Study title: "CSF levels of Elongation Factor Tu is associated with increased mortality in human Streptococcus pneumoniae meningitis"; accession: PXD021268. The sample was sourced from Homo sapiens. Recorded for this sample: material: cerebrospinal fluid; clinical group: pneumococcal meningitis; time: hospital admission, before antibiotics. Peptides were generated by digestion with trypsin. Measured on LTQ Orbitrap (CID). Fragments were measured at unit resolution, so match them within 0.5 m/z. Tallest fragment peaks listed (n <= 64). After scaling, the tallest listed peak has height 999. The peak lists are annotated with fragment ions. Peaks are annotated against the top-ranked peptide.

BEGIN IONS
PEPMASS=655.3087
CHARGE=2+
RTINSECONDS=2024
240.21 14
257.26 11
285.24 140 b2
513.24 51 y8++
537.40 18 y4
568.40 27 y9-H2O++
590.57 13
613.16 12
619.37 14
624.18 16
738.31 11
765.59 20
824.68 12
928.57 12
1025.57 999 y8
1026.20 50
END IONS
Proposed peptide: [Carbamidomethyl]-VQPYLDDFQK
Confidence in the match: 35%